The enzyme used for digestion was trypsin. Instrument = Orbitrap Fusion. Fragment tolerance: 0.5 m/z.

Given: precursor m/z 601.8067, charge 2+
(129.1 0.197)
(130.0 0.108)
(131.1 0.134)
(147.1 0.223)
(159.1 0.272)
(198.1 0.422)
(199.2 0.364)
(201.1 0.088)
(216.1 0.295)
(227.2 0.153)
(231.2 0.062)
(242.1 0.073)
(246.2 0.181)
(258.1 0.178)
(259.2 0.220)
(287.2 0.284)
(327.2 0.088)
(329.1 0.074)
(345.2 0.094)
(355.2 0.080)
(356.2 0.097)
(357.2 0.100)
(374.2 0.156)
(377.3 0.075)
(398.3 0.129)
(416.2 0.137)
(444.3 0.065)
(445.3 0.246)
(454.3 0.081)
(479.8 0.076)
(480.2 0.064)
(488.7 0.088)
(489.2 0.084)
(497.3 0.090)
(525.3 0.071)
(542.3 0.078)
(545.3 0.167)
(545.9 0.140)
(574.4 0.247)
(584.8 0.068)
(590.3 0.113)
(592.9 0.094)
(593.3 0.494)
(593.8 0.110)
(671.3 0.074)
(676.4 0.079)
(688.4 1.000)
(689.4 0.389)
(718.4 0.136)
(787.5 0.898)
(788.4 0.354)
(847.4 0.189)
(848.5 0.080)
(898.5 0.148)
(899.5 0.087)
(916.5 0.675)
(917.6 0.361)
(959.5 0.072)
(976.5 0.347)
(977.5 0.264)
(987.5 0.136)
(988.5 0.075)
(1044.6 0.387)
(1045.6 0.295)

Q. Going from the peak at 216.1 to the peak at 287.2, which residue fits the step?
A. A difference of 71.1 is observed; it matches alanine (A), residue mass 71.0.

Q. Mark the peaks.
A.
ion	m/z
y1-H2O	129.1
a2	131.1
y1	147.1
b2	159.1
b3-H2O	198.1
b3	216.1
y2	246.2
a4	259.2
b4	287.2
y3-H2O	356.2
y3-NH3	357.2
y3	374.2
b5-H2O	398.3
b5	416.2
y4	445.3
b6-H2O	497.3
y5	574.4
precursor-H2O^2	593.3
y6-NH3	671.3
y6	688.4
y6 iso1	689.4
y7	787.5
y7 iso1	788.4
y8-H2O	898.5
y8	916.5
y8 iso1	917.6
y9	987.5
y9 iso1	988.5
y10	1044.6
y10 iso1	1045.6

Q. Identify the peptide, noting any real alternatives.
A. ASGAEVNEAQVK [secure]